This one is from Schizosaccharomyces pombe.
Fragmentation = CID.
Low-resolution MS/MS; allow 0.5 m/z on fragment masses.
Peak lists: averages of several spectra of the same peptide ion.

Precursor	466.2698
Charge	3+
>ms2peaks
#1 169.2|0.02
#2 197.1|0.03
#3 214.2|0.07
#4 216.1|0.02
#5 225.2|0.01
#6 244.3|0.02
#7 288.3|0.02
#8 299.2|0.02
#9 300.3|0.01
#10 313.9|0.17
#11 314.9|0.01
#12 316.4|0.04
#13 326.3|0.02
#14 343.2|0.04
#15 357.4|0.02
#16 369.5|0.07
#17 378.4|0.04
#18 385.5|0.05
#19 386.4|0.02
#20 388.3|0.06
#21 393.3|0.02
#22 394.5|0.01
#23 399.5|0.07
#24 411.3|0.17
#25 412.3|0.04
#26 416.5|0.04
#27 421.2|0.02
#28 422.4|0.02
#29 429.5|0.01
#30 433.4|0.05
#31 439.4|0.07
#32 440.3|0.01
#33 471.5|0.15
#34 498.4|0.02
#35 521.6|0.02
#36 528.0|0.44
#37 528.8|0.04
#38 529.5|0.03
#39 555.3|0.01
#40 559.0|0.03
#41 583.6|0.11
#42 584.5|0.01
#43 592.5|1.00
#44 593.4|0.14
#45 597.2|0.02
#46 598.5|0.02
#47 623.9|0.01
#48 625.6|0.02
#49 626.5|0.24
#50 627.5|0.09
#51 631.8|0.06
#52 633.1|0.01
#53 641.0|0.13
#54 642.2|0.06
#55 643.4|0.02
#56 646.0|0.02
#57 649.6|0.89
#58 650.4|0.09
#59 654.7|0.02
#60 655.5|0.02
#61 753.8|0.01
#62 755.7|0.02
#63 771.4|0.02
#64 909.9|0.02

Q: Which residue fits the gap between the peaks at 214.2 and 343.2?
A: Gap 129.0: glutamate (E), residue mass 129.0.

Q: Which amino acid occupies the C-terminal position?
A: K (lysine).

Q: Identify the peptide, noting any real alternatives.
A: VNELWEPILRK
Confidence: 99%
Next best: none close

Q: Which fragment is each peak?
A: 416.5 y3; 529.5 y4; 626.5 y5; 313.9 y5++; 378.4 y6++; 471.5 y7++; 528.0 y8++; 592.5 y9++; 649.6 y10++; 214.2 b2; 343.2 b3; 583.6 y9-H2O++; 197.1 b2-NH3; 627.5 y5 M+1

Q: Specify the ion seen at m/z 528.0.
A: m/z: 528.0 | Ion: y8++ | Description: the last 8 residues (LWEPILRK), charge 2+

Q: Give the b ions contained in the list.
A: b2 and b3.

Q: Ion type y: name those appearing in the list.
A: y3, y4, y5, y6, y7, y8, y9 and y10.